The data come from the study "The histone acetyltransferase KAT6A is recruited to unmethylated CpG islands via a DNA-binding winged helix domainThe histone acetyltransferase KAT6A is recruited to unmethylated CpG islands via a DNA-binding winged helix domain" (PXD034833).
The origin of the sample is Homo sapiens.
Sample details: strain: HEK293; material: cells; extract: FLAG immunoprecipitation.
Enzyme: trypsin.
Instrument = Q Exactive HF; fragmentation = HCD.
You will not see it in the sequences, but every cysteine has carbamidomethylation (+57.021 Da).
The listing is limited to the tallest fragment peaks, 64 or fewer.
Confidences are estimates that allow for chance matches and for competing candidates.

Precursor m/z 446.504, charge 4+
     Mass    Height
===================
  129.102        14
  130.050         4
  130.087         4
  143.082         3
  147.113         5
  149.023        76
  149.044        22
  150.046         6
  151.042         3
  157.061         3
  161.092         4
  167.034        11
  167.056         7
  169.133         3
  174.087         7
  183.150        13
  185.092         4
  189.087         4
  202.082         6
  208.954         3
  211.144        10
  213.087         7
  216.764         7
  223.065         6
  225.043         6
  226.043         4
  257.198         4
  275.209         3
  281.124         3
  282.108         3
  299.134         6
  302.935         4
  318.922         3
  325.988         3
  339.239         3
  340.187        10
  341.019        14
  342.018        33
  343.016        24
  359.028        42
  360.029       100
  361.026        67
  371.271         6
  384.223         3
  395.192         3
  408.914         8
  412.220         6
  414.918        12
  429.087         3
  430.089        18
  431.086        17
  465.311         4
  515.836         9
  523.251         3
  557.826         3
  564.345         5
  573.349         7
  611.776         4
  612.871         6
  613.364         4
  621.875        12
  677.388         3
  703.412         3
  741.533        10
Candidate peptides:
#1 NSPLEPDTSTPLKKKK | 99%
Modifications: none
Elemental formula: C78H135N21O26
Monoisotopic mass: 1781.9887 Da
Matched intensity: 21%
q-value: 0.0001
Protein: Histone acetyltransferase KAT6A (KAT6A, Q92794)
Protein positions: 1135-1150
Organism: Homo sapiens
Measured neutral mass: 1781.987 Da
Order not fixed by the main ion series: N1-S2, S9-T10, P11-K14
Assignments: {"y1": 147.113, "y2": 275.209, "y6": 741.533, "y6^2": 371.271, "y8^2": 465.311, "y9^2": 515.836, "y10^2": 573.349, "y11^2": 621.875, "y11^3": 414.918, "b2": 202.082, "b3": 299.134, "b4": 412.220, "y1-18": 129.102, "y1-17": 130.087, "y2-18": 257.198, "y10-18^2": 564.345, "y11-18^2": 612.871, "y11-17^2": 613.364, "y12-18^2": 677.388, "b3-18": 281.124, "b3-17": 282.108, "b4-17": 395.192, "b5-18": 523.251, "a2": 174.087, "a4": 384.223}